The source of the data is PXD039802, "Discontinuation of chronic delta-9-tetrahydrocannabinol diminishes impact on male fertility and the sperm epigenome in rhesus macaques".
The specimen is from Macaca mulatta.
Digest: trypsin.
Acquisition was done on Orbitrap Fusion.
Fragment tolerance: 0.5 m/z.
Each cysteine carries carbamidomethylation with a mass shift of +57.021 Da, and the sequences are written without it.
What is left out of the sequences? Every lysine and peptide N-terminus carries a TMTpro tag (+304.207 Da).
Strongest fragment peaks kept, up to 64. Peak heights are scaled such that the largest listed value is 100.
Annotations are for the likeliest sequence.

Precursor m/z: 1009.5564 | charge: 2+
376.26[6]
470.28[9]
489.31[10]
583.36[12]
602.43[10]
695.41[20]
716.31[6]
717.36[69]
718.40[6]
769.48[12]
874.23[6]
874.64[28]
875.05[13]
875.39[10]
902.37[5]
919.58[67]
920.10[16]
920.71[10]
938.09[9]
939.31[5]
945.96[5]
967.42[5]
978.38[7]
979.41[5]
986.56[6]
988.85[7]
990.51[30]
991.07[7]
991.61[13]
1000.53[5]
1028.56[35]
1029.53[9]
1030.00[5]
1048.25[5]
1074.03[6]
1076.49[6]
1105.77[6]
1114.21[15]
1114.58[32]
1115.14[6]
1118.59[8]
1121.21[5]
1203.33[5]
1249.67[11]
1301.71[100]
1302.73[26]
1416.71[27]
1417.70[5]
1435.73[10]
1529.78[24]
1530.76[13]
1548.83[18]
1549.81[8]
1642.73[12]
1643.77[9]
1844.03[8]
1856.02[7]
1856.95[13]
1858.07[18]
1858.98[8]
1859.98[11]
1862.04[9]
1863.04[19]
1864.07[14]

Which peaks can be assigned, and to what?
470.28 [y4], 583.36 [y5], 769.48 [y6], 1028.56 [y8], 1301.71 [y11], 1416.71 [y12], 1529.78 [y13], 1642.73 [y14], 376.26 [b1], 489.31 [b2], 602.43 [b3], 717.36 [b4], 875.39 [b6], 990.51 [b7], 1118.59 [b8], 1249.67 [b9], 1435.73 [b10], 1548.83 [b11], 1844.03 [b14], 1000.53 [prec-H2O^2+], 718.40 [b4 isotope], 1029.53 [y8 isotope], 1302.73 [y11 isotope], 1549.81 [b11 isotope], 1643.77 [y14 isotope]

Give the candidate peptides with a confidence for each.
{"AILDGTDQMWLPVVR": "confident"}

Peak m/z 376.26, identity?
The signal at m/z 376.26 is annotated b1: the first residue (A), charge 1+.

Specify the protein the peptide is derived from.
Phosphoglycerate mutase (PGAM2, G7MLE5), residues 69 to 83.

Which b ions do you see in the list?
b1, b2, b3, b4, b6, b7, b8, b9, b10, b11 and b14.

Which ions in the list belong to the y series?
y4, y5, y6, y8, y11, y12, y13 and y14.